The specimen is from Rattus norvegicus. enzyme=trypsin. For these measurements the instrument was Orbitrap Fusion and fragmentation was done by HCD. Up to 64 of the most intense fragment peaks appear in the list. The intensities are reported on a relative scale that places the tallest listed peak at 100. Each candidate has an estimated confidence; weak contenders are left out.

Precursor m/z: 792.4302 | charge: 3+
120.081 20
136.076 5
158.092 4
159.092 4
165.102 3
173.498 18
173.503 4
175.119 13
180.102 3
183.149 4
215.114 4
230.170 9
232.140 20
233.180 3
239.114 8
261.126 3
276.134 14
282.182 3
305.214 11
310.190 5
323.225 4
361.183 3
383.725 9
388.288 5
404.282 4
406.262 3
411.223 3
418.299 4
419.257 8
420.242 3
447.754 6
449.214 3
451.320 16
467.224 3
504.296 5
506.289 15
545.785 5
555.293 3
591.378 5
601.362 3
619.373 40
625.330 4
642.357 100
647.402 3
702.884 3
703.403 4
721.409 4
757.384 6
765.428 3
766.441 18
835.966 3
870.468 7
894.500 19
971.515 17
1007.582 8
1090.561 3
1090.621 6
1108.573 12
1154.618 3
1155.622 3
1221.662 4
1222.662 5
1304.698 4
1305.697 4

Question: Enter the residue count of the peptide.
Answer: 18 residues in total.

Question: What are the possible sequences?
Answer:
1) [+304.2071]-NSIFQLM[+15.9949]IHTLDPLAEGR	confident, 99%

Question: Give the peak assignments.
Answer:
120.081  imm F
158.092  y1-NH3
175.119  y1
215.114  y2-NH3
232.140  y2
239.114  int HT
261.126  int LM[+15.9949]
276.134  int FQ
282.182  int PLA
305.214  tag ion
361.183  y3
411.223  int PLAE
419.257  b1
467.224  int HTLD
506.289  b2
545.785  y10-H2O(2+)
591.378  a3
601.362  b3-H2O
619.373  b3
625.330  y6-NH3
642.357  y6
702.884  b9(2+)
757.384  y7
766.441  b4
870.468  y8
894.500  b5
971.515  y9
1007.582  b6
1090.561  y10-H2O
1090.621  b7-CH4SO
1108.573  y10
1154.618  b7
1155.622  b7 13C
1221.662  y11
1222.662  y11 13C
1304.698  y12-CH4SO
1305.697  y12-CH4SO 13C

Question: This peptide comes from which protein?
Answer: Isoform 2 of Sodium/potassium/calcium exchanger 2 (Slc24a2, O54701-2), residues 345 to 362.

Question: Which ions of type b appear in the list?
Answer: b1, b2, b3, b4, b5, b6, b7 and b9.